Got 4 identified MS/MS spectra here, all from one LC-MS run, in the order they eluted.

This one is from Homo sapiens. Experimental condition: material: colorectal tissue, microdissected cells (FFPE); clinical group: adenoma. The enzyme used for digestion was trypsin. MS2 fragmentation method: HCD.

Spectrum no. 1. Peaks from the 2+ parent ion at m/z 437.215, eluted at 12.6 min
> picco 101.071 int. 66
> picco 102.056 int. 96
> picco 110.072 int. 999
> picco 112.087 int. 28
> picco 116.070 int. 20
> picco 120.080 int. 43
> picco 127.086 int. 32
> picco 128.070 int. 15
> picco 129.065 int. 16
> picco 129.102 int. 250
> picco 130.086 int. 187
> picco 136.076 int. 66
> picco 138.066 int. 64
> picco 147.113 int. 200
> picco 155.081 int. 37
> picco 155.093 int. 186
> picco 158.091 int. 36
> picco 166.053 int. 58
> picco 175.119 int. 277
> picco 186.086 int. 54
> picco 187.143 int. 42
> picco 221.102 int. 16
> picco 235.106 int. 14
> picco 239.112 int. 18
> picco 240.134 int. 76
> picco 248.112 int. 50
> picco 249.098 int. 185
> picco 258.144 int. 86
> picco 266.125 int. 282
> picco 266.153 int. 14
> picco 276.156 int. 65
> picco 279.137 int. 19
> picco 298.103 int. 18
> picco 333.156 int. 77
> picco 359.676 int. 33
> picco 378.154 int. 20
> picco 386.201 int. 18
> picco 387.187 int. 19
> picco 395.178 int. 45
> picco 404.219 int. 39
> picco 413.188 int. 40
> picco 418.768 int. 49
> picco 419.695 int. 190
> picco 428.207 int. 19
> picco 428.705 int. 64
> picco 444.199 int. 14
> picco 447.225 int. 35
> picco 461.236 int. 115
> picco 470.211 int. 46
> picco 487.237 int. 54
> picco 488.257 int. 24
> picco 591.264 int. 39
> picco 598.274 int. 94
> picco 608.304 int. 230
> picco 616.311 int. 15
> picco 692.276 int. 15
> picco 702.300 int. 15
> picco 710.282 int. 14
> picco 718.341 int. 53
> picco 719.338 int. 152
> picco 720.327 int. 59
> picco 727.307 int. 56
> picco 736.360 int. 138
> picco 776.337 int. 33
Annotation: 147.11 -> y1, 276.16 -> y2, 404.22 -> y3, 461.24 -> y4, 608.30 -> y5, 736.36 -> y6, 266.13 -> b2, 413.19 -> b3, 470.21 -> b4, 598.27 -> b5, 727.31 -> b6, 129.10 -> y1-H2O, 130.09 -> y1-NH3, 258.14 -> y2-H2O, 386.20 -> y3-H2O, 387.19 -> y3-NH3, 718.34 -> y6-H2O, 719.34 -> y6-NH3, 359.68 -> y6-H2O^2, 248.11 -> b2-H2O, 249.10 -> b2-NH3, 395.18 -> b3-H2O, 710.28 -> b6-NH3, 428.21 -> p-H2O^2, 428.71 -> p-NH3^2, 158.09 -> int GQ-CO, 186.09 -> int GQ, 333.16 -> int QFG, 101.07 -> immonium Q, 102.06 -> immonium E, 110.07 -> immonium H, 120.08 -> immonium F
Top hit: HQFGQEK [99%]
Monoisotopic mass: 872.4141 Da | Taxon: Homo sapiens

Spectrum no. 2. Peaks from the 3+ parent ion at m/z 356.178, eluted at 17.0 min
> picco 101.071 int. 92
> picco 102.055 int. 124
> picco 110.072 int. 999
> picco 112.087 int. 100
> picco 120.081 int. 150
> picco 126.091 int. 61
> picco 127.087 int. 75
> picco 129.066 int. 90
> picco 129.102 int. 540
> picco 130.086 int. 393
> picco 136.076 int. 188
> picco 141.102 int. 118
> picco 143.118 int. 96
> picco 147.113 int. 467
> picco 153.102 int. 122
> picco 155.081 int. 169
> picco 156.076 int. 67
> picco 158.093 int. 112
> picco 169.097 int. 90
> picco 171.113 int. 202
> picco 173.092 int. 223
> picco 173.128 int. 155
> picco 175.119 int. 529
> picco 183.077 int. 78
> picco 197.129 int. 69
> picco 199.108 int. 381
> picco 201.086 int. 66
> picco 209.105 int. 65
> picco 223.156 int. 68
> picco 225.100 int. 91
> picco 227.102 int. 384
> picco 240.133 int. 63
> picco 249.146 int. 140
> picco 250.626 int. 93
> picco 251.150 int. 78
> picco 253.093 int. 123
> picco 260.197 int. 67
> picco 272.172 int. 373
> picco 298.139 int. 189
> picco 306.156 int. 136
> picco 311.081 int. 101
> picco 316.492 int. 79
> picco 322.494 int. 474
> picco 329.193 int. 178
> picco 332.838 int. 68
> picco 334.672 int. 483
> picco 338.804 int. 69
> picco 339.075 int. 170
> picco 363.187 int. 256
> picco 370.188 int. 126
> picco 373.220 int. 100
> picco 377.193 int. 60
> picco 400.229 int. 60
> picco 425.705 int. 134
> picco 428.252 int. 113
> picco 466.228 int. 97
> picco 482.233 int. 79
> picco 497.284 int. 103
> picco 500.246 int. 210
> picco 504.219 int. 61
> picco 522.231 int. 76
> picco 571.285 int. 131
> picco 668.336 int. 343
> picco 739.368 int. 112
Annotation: 147.11 -> y1, 363.19 -> y3, 500.25 -> y4, 250.63 -> y4^2, 571.29 -> y5, 668.34 -> y6, 334.67 -> y6^2, 739.37 -> y7, 370.19 -> y7^2, 322.49 -> y9^3, 199.11 -> b2, 129.10 -> y1-H2O, 130.09 -> y1-NH3, 173.09 -> y3-H2O^2, 482.23 -> y4-H2O, 425.71 -> y8-H2O^2, 171.11 -> a2, 141.10 -> int AP-CO, 169.10 -> int AP, 183.08 -> int EA-H2O, 201.09 -> int EA, 225.10 -> int HS, 227.10 -> int PE, 240.13 -> int APA, 298.14 -> int PEA, 306.16 -> int PAH, 377.19 -> int APAH, 466.23 -> int PEAPA, 522.23 -> int PAHSE, 102.06 -> immonium E, 110.07 -> immonium H
Top hit: TPEAPAHSEK [99%]
Monoisotopic mass: 1065.5091 Da | Taxon: Homo sapiens

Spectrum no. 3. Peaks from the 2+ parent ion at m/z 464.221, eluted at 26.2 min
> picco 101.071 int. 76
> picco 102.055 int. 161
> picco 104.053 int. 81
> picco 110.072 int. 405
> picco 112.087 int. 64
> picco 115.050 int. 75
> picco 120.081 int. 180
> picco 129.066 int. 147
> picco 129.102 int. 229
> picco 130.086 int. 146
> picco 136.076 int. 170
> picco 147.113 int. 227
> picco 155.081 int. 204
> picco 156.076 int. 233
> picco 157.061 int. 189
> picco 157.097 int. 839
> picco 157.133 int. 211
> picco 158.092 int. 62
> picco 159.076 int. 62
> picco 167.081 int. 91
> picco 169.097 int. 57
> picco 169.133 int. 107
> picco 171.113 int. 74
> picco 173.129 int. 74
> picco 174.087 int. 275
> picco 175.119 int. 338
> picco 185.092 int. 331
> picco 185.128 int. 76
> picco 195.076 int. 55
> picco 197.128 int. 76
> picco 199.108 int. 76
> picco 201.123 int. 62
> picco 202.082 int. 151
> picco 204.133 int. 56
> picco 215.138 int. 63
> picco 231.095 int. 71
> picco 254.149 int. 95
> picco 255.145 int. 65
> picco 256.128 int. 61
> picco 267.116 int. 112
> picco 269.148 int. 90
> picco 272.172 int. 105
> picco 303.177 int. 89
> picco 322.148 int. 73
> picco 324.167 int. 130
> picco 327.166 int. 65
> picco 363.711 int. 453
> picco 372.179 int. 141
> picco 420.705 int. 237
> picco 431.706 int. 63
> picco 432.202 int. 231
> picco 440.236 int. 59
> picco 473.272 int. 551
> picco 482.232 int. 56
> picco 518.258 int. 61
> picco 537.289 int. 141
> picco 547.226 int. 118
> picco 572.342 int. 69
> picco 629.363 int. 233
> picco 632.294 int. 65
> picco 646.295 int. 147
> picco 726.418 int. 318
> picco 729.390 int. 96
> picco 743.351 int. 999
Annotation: 175.12 -> y1, 272.17 -> y2, 432.20 -> y3, 547.23 -> y4, 646.30 -> y5, 743.35 -> y6, 372.18 -> y6^2, 420.71 -> y7^2, 185.09 -> b2, 158.09 -> y1-NH3, 255.15 -> y2-NH3, 167.08 -> b2-H2O, 157.10 -> a2, 254.15 -> a3, 112.09 -> immonium R-NH3
Top hit: SPPVDC[Carbamidomethyl]PR [99%]
Monoisotopic mass: 926.4280 Da | Taxon: Homo sapiens
Probably co-isolated: NSPGVPTGAK/2 at m/z 464.25, with 147.11 -> y1, 202.08 -> b2, 473.27 -> y5, 572.34 -> y6, 629.36 -> y7, 726.42 -> y8

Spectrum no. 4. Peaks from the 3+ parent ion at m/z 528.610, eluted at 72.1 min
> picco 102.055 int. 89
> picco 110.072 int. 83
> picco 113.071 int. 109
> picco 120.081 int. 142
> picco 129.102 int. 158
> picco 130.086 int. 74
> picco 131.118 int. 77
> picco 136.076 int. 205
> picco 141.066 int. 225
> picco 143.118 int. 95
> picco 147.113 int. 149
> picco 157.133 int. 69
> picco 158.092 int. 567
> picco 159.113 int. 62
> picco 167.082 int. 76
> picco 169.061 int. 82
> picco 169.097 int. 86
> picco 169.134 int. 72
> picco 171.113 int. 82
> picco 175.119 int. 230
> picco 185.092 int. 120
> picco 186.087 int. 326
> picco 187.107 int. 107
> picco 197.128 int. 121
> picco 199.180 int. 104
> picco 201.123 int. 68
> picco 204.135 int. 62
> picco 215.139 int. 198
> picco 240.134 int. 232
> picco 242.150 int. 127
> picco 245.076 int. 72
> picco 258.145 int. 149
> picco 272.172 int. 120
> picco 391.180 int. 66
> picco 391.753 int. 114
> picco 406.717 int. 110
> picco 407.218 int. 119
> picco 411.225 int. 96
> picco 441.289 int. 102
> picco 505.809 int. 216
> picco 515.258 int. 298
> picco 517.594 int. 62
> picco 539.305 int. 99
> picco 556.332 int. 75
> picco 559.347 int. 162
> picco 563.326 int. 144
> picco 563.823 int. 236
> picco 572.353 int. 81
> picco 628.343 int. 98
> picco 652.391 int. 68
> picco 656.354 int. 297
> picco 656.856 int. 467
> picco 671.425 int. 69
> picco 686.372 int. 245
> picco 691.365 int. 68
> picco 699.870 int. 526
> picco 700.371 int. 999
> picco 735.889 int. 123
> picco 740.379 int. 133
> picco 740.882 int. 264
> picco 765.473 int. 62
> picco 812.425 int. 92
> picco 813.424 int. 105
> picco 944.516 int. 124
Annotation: 175.12 -> y1, 272.17 -> y2, 556.33 -> y5, 391.75 -> y7^2, 441.29 -> y8^2, 505.81 -> y9^2, 563.33 -> y10^2, 656.35 -> y12^2, 699.87 -> y13^2, 186.09 -> b2, 539.31 -> y5-NH3, 652.39 -> y6-NH3, 765.47 -> y7-NH3, 169.06 -> b2-NH3, 158.09 -> a2, 242.15 -> int LGA, 102.06 -> immonium E, 656.86 -> y12^2 iso1
Top hit: NASGEDEVLLGARPR [99%]
Monoisotopic mass: 1582.8063 Da | Taxon: Homo sapiens